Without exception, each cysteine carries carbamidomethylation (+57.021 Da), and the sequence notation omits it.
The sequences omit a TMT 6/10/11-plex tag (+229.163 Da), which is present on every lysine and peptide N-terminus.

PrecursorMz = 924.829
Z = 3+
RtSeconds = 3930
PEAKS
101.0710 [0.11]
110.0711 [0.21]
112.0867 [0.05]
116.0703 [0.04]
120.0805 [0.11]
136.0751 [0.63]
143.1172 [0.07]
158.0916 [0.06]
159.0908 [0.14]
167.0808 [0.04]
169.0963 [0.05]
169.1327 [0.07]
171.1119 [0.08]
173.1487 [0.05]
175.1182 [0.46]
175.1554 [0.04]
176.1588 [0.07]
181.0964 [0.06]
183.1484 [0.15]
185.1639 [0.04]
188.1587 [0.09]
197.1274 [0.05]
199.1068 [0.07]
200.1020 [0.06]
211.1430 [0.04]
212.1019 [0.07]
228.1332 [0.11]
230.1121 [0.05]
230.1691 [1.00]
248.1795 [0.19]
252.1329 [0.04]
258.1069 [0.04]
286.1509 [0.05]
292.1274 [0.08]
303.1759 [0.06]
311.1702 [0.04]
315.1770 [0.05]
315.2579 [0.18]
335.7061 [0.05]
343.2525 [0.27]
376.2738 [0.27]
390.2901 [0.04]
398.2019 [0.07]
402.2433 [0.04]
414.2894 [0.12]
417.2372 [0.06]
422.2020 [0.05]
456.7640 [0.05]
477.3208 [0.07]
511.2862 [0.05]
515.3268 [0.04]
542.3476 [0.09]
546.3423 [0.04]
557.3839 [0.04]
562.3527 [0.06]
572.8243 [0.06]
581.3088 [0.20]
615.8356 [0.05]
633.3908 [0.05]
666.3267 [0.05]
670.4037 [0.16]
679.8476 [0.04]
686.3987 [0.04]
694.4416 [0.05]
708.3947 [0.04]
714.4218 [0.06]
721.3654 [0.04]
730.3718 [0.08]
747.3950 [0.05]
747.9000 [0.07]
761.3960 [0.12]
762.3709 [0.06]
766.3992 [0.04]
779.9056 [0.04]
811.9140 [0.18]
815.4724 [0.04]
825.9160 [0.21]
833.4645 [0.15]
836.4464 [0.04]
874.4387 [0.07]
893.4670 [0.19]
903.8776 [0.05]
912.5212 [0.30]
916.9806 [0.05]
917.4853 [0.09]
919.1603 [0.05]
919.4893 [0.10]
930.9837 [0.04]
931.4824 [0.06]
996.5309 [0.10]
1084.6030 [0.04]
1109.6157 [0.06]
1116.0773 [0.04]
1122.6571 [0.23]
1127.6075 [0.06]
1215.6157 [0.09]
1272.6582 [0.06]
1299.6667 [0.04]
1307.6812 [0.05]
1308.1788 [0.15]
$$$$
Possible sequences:
1. LAQQYYLVYQEPIPTAQLVQR plus a sodium ion in place of a proton (+21.982 Da), site not determined	0.90
From protein: Proteasome subunit alpha type-2 (Psma2, P49722); Taxon: Mus musculus
Peaks accounted for:
mz,ion
175.1182,y1
303.1759,y2
402.2433,y3
515.3268,y4
714.4218,y6
815.4724,y7
912.5212,y8
456.7640,y8 2+
1122.6571,y10
1116.0773,y18 2+
1215.6157,y20 2+
343.2525,b1
414.2894,b2
542.3476,b3
670.4037,b4
833.4645,b5
996.5309,b6
1109.6157,b7
158.0916,y1-NH3
286.1509,y2-NH3
315.2579,a1
919.1603,precursor-NH3 3+
398.2019,int(PTAQ)
511.2862,int(PTAQL)
101.0710,immonium Q
112.0867,immonium R-NH3
136.0751,immonium Y
230.1691,cleaved tag
919.4893,precursor-NH3 3+ isotope

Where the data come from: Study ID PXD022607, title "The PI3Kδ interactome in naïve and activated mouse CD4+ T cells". The material is from Mus musculus. Conditions of this sample: material: CD4+ T cell blasts; extract: streptavidin affinity purification; mixed: p110δ-AviTag vs control pull-down, unstimulated vs TCR-stimulated. Proteins were proteolysed with trypsin. Instrument: Q Exactive Plus; fragmentation: HCD.